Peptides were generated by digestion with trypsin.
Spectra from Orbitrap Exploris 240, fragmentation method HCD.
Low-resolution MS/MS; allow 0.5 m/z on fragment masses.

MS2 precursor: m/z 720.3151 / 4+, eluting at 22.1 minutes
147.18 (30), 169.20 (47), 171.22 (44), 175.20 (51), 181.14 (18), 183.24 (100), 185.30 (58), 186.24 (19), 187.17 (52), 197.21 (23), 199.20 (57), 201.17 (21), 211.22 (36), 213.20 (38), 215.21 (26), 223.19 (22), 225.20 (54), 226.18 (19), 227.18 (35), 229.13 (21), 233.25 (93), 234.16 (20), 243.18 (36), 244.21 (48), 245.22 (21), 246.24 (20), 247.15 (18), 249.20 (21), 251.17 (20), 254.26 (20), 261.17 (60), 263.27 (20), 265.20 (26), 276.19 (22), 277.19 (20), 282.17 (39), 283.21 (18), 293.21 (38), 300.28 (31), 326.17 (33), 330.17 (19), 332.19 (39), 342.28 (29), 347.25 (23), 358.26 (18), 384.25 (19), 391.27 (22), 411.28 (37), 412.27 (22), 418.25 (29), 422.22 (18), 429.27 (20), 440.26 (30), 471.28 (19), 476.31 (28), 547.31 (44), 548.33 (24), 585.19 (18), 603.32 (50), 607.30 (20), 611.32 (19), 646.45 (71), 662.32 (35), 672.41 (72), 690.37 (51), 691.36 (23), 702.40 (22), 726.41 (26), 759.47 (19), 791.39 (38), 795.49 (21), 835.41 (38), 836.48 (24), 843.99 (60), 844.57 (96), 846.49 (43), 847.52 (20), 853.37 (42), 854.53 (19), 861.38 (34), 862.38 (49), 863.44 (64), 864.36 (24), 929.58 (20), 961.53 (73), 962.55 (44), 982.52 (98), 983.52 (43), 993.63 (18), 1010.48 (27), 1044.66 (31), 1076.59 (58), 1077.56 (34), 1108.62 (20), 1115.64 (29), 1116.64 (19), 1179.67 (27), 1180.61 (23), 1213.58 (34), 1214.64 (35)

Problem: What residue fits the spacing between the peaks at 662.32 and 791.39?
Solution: Gap: 129.07 | Match: glutamate (E) | Residue mass: 129.04

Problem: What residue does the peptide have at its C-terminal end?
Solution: Arginine, written R.

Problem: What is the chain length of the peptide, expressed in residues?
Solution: Peptide length = 25 residues.

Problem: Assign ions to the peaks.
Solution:
  175.20 y(1) +R
  418.25 y(3) +NE
  547.31 y(4) +E
  662.32 y(5) +D
  791.39 y(6) +E
  961.53 y(8) +GL
  1076.59 y(9) +D
  1213.58 y(10) +H
  607.30 y(10)^2
  795.49 y(14)^2
  843.99 y(15)^2 +P
  225.20 b(2) +SH
  326.17 b(3) +T
  440.26 b(4) +N
  603.32 b(5) +Y
  690.37 b(6) +S
  853.37 b(7) +Y
  982.52 b(8) +E
  1044.66 b(19)^2
  422.22 b(4)-H2O
  197.21 a(2)
  691.36 b(6) isotope
  854.53 b(7) isotope
  962.55 y(8) isotope
  983.52 b(8) isotope
  1077.56 y(9) isotope

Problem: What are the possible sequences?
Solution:
1) SHTNYSYEPLPTTSSHDGLEDENER - 0.99

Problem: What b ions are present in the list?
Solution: b2, b3, b4, b5, b6, b7, b8 and b19.

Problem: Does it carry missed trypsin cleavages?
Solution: No missed sites.